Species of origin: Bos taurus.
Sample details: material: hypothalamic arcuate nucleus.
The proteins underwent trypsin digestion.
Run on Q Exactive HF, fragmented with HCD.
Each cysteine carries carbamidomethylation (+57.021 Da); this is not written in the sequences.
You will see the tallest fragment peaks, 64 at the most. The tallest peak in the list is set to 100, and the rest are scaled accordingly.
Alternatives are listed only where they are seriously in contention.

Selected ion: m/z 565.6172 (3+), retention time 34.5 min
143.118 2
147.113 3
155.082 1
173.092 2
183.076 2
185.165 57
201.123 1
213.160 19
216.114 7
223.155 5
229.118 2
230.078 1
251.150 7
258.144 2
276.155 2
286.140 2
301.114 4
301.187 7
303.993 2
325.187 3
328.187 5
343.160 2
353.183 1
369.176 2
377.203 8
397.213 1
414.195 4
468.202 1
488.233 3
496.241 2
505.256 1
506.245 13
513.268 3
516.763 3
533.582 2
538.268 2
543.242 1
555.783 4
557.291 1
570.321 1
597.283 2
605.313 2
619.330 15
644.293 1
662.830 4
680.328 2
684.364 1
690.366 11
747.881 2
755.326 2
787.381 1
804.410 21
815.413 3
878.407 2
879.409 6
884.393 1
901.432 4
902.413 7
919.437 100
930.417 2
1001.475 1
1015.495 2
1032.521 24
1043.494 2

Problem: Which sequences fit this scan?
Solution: {"EAGLDVTTSHNPATPGK": "high, 99%"}

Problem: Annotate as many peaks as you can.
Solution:
y1: 147.11
a2: 173.09
b2-H2O: 183.08
y3: 301.19
b4-H2O: 353.18
y10(2+): 505.26
b10(2+): 506.25
y11(2+): 555.78
y6: 570.32
y12(2+): 605.31
y13(2+): 662.83
y7: 684.36
y15(2+): 747.88
b8: 787.38
Likely co-fragmented peptide: VLDNAIETEK (2+, m/z 566.30): b2 213.16, y2 276.16, b3 328.19, y3 377.20, b5 513.27, y5 619.33, y6 690.37, y7 804.41, y8 919.44, y9 1032.52